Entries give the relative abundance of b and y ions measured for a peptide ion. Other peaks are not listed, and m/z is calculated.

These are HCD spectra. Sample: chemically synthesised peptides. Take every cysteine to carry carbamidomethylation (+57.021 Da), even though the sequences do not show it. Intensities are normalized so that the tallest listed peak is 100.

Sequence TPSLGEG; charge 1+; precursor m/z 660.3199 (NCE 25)
199.108 21 b2+
205.082 8 y2+
262.103 12 y3+
286.140 25 b3+
375.187 19 y4+
399.224 73 b4+
456.245 39 b5+
462.219 22 y5+
559.272 27 y6+
585.288 100 b6+

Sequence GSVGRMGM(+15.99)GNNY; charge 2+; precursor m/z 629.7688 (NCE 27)
145.061 19 b2+
182.081 42 y1+
244.129 8 b3+
296.124 69 y2+
301.151 7 b4+
396.678 6 b8++
410.167 11 y3+
425.189 3 b9++
457.252 73 b5+
482.210 32 b10++
508.208 24 y9++
539.232 93 b11++
557.742 40 y10++
588.292 53 b6+
601.258 4 y11++
614.224 6 y5+
645.314 34 b7+
671.245 10 y6+
792.349 92 b8+
802.286 10 y7+
849.371 32 b9+
958.387 12 y8+
963.414 100 b10+
1015.408 81 y9+
1077.456 30 b11+
1114.477 10 y10+

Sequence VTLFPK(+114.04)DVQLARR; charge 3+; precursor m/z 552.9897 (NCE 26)
175.119 1 y1+
201.123 17 b2+
314.207 3 b3+
371.738 3 y6++
461.276 2 b4+
550.320 1 y8++
598.847 87 y9++
663.874 1 b11++
672.381 78 y10++
728.923 100 y11++
742.468 2 y6+
779.447 45 y12++

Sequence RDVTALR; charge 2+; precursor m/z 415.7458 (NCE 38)
175.119 100 y1+
272.135 14 b2+
288.203 5 y2+
359.240 6 y3+
371.204 5 b3+
460.288 18 y4+
472.251 14 b4+
543.289 57 b5+
559.356 31 y5+
656.373 15 b6+
674.383 32 y6+

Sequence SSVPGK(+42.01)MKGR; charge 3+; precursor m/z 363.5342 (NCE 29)
175.071 7 b2+
175.119 3 y1+
232.140 5 y2+
331.194 6 y5++
359.705 16 y6++
360.235 6 y3+
408.231 100 y7++
457.766 3 y8++
491.276 14 y4+
661.381 8 y5+
718.403 34 y6+
815.456 6 y7+

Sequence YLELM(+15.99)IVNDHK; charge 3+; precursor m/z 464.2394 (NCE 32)
147.113 17 y1+
277.155 33 b2+
284.172 79 y2+
306.659 4 y5++
363.201 2 y6++
399.199 14 y3+
406.197 32 b3+
436.718 21 y7++
493.260 23 y8++
513.242 80 y4+
519.281 24 b4+
557.782 6 y9++
612.310 100 y5+
614.324 11 y10++
666.317 13 b5+
725.394 75 y6+
779.401 3 b6+
872.429 28 y7+
985.514 11 y8+
1114.556 2 y9+

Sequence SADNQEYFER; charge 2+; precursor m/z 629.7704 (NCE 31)
159.076 49 b2+
175.119 29 y1+
274.103 23 b3+
304.162 25 y2+
388.146 15 b4+
436.201 2 y6++
451.230 59 y3+
493.222 2 y7++
516.205 8 b5+
614.293 100 y4+
645.247 3 b6+
743.336 99 y5+
871.394 44 y6+
985.437 38 y7+
1084.422 5 b9+
1100.464 57 y8+
1171.501 1 y9+

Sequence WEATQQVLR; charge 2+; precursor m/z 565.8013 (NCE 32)
175.119 12 y1+
288.203 9 y2+
316.129 24 b2+
387.166 5 b3+
387.271 7 y3+
488.214 1 b4+
515.330 13 y4+
643.389 17 y5+
744.436 35 y6+
815.473 100 y7+
944.516 44 y8+

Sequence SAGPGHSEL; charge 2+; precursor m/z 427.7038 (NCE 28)
132.102 15 y1+
159.076 58 b2+
216.098 17 b3+
320.158 28 y6++
348.669 45 y7++
384.188 9 y8++
485.235 5 y4+
507.231 4 b6+
542.257 9 y5+
639.310 32 y6+
696.331 100 y7+
723.306 4 b8+
767.368 8 y8+

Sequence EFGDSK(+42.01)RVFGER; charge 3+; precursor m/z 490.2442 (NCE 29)
175.119 10 y1+
361.183 12 y3+
382.214 11 y6++
467.267 12 y7++
508.251 15 y4+
510.783 56 y8++
568.296 20 y9++
596.807 100 y10++
607.320 5 y5+
670.341 8 y11++

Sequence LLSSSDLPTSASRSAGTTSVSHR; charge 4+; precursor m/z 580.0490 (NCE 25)
227.175 34 b2+
293.159 2 y5++
314.207 5 b3+
343.683 1 y6++
394.206 1 y7++
399.210 4 y3+
498.278 2 y4+
534.605 25 y16+++
572.299 7 y17+++
579.802 14 y11++
585.310 3 y5+
603.298 3 b6+
610.642 3 y18+++
623.318 3 y12++
639.652 10 y19+++
658.837 5 y13++
668.663 12 y20+++
697.674 65 y21+++
702.353 8 y14++
716.383 2 b7+
735.368 6 y22+++
752.877 10 y15++
801.403 100 y16++
844.427 2 y8+
857.945 5 y17++
915.464 5 y9+
958.975 9 y19++
959.989 4 b20++
1002.496 3 y10+

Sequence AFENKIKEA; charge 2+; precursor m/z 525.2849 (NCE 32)
219.113 71 b2+
347.193 51 y3+
348.155 14 b3+
351.711 10 y6++
416.232 24 y7++
460.277 24 y4+
462.198 7 b4+
480.761 37 b8++
489.766 92 y8++
588.372 20 y5+
590.293 11 b5+
702.414 57 y6+
703.377 49 b6+
831.457 100 y7+
978.525 10 y8+